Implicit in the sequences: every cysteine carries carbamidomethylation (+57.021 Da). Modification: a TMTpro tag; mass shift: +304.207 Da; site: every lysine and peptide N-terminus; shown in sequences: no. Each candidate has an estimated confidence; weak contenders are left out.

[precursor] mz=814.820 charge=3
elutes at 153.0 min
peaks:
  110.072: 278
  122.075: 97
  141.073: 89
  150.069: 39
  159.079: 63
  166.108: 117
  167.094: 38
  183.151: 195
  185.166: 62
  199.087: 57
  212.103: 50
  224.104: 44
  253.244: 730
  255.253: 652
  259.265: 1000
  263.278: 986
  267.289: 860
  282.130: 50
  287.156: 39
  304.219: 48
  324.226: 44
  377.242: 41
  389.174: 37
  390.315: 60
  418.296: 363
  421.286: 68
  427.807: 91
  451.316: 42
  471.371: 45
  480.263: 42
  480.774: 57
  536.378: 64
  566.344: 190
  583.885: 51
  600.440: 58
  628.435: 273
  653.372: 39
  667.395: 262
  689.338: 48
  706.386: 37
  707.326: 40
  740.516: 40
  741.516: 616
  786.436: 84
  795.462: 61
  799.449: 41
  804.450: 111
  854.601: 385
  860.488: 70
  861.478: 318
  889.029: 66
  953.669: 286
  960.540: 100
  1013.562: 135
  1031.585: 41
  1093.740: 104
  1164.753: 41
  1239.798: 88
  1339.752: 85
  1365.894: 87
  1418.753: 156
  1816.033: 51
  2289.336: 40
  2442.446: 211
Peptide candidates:
1) LPLLLVASAGTAAVGHTDK (confident)
Molecular formula: C98[13C]14H190N24[15N]4O31; Calculated monoisotopic mass: 2441.4503 Da; Share of listed intensity explained: 40%; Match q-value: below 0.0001; Stretches of unproven order: P2-L3, S8-G10, T11-A12
Annotation:
451.316,y1
566.344,y2
667.395,y3
804.450,y4
861.478,y5
960.540,y6
480.774,y6++
1031.585,y7
1418.753,y12
418.296,b1
628.435,b3
741.516,b4
854.601,b5
953.669,b6
1239.798,b10
786.436,y4-H2O
1013.562,y7-H2O
1093.740,b8-H2O
1164.753,b9-H2O
600.440,a3
2442.446,p
324.226,int(PLL)
536.378,int(PLLLV)
110.072,Imm-H

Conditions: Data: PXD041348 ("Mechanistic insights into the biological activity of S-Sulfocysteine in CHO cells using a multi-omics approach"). Sample species: Cricetulus griseus. Sample conditions: run type: fraction series; strain: CHO-K1 GS; material: cells; extract: tryptic peptides, high pH reversed-phase fraction; fraction: fraction 4. Proteins were digested with trypsin. These spectra were measured on timsTOF Pro.